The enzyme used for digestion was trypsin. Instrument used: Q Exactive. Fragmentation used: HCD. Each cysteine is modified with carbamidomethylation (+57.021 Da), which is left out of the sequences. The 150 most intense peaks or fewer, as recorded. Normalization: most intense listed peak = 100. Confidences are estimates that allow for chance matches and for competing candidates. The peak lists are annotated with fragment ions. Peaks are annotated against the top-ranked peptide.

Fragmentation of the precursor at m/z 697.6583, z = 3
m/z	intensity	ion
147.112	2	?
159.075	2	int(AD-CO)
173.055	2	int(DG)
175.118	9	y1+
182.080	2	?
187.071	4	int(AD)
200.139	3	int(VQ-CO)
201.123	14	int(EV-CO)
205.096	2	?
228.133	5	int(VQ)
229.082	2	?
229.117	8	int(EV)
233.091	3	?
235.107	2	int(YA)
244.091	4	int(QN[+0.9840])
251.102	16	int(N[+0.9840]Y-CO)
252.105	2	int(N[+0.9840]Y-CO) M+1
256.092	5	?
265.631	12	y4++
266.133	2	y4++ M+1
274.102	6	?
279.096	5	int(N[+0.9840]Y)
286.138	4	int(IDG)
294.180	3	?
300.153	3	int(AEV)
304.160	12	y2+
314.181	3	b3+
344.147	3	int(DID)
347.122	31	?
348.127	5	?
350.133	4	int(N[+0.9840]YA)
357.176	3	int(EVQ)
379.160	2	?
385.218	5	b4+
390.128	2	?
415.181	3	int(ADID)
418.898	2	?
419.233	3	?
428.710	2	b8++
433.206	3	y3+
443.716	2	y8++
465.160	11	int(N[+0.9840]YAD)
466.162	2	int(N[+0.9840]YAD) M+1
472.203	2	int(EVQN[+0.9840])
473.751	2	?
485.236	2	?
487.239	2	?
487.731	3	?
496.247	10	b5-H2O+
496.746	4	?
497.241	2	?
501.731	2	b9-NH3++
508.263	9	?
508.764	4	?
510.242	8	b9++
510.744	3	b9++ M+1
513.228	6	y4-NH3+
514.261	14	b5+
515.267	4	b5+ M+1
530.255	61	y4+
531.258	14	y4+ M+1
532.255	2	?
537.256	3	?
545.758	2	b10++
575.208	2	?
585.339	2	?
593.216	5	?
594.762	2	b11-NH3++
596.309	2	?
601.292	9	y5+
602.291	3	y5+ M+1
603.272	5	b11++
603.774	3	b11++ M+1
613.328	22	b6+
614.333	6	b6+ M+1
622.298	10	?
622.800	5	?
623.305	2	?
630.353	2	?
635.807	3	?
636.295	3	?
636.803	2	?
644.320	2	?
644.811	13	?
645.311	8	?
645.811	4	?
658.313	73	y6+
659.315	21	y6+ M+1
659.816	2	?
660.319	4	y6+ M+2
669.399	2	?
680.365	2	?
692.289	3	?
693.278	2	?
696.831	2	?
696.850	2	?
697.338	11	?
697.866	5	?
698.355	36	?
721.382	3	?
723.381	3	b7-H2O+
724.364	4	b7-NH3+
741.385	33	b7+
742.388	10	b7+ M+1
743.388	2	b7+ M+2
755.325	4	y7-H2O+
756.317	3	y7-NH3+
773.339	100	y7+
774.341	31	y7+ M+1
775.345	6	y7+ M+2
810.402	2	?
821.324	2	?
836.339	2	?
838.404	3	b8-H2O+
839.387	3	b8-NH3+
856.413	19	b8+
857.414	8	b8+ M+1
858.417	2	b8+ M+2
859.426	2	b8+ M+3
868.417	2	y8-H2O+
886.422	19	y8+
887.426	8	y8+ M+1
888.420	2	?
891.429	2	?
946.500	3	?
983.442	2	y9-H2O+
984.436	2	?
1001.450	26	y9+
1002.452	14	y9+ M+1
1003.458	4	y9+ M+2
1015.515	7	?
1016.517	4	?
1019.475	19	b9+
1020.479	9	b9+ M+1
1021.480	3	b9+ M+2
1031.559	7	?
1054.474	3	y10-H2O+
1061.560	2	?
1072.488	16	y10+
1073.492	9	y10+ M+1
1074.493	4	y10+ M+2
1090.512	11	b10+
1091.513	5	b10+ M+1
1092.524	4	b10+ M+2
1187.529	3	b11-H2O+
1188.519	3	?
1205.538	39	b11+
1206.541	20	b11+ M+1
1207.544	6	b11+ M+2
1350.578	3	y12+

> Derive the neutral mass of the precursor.
Evaluating 3 × (m/z − 1.00728) gives 2089.953 Da.

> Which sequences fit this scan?
1. KGQAEVQN[+0.9840]YADIDGAPEER	near certain

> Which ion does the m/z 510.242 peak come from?
At m/z 510.242 the ion is b9++, which denotes the first 9 residues (KGQAEVQNY), charge 2+.

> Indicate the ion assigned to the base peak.
The peak at m/z 773.339 belongs to y7+, i.e. the last 7 residues (DGAPEER), charge 1+.

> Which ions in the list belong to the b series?
b3, b4, b5, b6, b7, b8, b9, b10 and b11.